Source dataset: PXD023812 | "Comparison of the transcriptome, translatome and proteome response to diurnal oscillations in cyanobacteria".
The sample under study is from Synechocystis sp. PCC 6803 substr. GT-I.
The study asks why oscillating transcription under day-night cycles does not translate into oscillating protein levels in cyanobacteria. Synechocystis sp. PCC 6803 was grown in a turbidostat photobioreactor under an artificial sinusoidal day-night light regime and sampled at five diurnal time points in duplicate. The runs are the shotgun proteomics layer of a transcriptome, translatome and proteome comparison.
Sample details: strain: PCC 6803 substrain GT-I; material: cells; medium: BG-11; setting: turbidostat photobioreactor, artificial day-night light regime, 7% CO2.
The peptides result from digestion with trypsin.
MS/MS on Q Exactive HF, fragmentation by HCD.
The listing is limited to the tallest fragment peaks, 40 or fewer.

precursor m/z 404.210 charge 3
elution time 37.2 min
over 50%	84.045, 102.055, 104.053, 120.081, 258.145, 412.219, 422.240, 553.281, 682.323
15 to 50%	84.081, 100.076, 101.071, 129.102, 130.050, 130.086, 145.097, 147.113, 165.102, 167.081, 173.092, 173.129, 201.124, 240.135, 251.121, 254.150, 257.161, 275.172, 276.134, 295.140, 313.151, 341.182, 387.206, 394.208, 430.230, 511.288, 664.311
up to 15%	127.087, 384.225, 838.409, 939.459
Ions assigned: {"Imm-F": 120.081, "Imm-E": 102.055, "y2-NH3": 258.145, "y3": 422.240, "y4": 553.281, "Imm-E-H2O": 84.045, "b5-H2O": 412.219, "Imm-M": 104.053, "y5": 682.323, "int(TV-CO)": 173.129, "y2": 275.172, "int(FQ)": 276.134, "y1": 147.113, "y1-H2O": 129.102, "y5-H2O": 664.311, "int(TV)": 201.124, "y2-H2O": 257.161, "b5": 430.230, "b2": 173.092, "a2": 145.097, "Imm-Q": 101.071, "b3-H2O": 254.150, "Imm-K-NH3": 84.081, "b6-H2O": 511.288, "y1-NH3": 130.086, "y8": 939.459, "y7": 838.409}
Proposed sequence: ATVTGVEMFQK
Reliability: 0.99
Monoisotopic mass: 1209.6064 Da
Cleavages seen: 9 of 10
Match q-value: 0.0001
Source protein: Elongation factor Tu (tuf, P74227)
Residues: 254-264
Organism: Synechocystis sp.
Observed mass: 1209.608 Da